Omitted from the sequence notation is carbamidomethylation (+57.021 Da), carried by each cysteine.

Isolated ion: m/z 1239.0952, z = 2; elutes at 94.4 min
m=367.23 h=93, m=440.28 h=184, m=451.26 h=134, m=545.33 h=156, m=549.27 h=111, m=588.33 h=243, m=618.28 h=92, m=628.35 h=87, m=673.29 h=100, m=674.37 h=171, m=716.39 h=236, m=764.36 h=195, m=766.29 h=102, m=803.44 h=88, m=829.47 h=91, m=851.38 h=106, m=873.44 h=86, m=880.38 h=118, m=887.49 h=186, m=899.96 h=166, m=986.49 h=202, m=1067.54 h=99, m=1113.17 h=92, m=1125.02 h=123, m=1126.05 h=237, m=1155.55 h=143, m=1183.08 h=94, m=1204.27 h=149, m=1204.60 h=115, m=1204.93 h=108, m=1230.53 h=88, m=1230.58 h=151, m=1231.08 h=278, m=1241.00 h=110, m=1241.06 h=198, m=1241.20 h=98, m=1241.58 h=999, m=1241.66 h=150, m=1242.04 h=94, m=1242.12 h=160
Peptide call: DLYDGDSIYYLCLGIQHYLR
How sure: probable
Modifications: only the fixed ones
Precursor mass error: +1.0 ppm
Matched intensity: 24%
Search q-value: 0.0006
Measured neutral mass: 2476.176 Da
Residues the ladder does not order: D1-L2, Y3-D6, I8-G14, Y18-R20
Fragment matches:
m/z 451.26: y3
m/z 588.33: y4
m/z 716.39: y5
m/z 829.47: y6
m/z 899.96: y14(2+)
m/z 1125.02: y18(2+)
m/z 766.29: b7
m/z 1230.58: prec-17(2+)
m/z 1231.08: prec-17(2+) isotope

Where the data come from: Material from Adineta vaga was analysed. Sample details: material: whole animal soluble protein extract. Enzymatic digestion was performed using trypsin. The instrument in this experiment was timsTOF Pro.